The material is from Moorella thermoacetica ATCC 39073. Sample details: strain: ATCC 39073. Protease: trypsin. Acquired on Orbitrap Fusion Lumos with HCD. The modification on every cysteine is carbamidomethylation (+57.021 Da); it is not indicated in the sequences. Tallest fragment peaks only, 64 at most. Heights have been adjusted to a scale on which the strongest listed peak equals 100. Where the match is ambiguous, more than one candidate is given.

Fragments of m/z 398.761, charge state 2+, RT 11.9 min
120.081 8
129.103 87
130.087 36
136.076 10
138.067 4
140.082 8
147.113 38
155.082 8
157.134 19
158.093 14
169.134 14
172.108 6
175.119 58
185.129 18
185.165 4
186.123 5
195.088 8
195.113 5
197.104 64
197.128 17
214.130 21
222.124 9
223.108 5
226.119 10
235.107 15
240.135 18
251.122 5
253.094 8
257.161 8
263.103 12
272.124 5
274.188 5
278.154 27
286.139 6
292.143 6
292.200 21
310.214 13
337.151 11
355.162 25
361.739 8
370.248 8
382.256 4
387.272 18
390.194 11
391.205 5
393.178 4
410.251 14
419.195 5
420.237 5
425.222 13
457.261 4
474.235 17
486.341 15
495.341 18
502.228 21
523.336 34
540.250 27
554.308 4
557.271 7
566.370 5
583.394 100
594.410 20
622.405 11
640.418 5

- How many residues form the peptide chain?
  It contains 7 residues.

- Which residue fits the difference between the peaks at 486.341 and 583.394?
  Between the peaks lies a gap of 97.053, matching proline (P), for which the residue mass is 97.053.

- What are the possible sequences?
  GRPVLVR
Assignment confidence: firm

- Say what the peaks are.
  - 158.093: y1-NH3
- 175.119: y1
- 197.104: b2-NH3
- 214.130: b2
- 257.161: y2-NH3
- 274.188: y2
- 292.200: y5^2+
- 310.214: internal PVL
- 361.739: y6-NH3^2+
- 370.248: y6^2+
- 382.256: a4
- 387.272: y3
- 410.251: b4
- 486.341: y4
- 495.341: a5
- 523.336: b5
- 566.370: y5-NH3
- 583.394: y5
- 594.410: a6
- 622.405: b6

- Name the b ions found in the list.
  b2, b4, b5 and b6.

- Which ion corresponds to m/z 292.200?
  The signal at m/z 292.200 corresponds to y5^2+, namely the last 5 residues (PVLVR), charge 2+.

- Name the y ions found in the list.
  y1, y2, y3, y4, y5 and y6.

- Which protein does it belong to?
  Riboflavin biosynthesis protein RibBA (ribBA, Q2RK05), residues 249 to 255 (other genes whose proteins hold it: 1).